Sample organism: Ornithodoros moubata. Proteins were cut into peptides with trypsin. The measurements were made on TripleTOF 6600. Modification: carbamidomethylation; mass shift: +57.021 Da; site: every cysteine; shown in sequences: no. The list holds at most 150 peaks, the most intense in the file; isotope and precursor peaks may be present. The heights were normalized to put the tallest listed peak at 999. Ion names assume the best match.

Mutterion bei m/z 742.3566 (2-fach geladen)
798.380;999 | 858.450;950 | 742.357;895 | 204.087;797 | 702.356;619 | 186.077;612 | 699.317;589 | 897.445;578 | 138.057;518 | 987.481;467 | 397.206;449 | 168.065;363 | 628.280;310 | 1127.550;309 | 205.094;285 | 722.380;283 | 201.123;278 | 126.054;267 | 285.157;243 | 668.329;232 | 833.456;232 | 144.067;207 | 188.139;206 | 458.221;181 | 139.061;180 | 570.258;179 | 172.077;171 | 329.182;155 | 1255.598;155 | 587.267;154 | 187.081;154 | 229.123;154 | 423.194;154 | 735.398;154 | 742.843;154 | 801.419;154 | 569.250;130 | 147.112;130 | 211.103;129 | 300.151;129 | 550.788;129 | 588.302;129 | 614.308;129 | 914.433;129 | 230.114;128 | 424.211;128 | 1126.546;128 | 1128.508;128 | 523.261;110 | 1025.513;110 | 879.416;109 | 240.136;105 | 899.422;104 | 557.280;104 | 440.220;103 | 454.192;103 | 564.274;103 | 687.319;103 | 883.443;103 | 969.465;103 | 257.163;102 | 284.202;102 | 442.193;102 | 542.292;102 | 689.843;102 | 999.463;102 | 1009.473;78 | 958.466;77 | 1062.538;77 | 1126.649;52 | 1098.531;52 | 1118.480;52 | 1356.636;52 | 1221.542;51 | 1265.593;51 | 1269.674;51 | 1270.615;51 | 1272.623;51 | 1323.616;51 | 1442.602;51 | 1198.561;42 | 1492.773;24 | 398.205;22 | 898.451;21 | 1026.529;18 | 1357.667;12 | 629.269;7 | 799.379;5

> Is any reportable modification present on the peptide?
Yes, this peptide has oxidation on M10.

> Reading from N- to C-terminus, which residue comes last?
The residue is lysine (K).

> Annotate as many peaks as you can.
y1 +K 147.112 | y3 +NY 424.211 | y5 +GM[+15.9949] 628.280 | y6 +A 699.317 | y7 +V 798.380 | y8 +V 897.445 | y9 +Q 1025.513 | y10 +T 1126.546 | y11 +E 1255.598 | b2 +EV 229.123 | b5 +ETQ 587.267 | y5-CH4SO 564.274 | y8-CH4SO 833.456 | b2-H2O 211.103 | b5-H2O 569.250 | b6-H2O 668.329 | a2 201.123 | precursor 2+ 742.357 | internal TQV 329.182 | internal VETQ 458.221 | y7 13C 799.379 | y8 13C 898.451

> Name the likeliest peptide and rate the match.
EVETQVVAGM[+15.9949]NYK
How sure: almost certain, 99%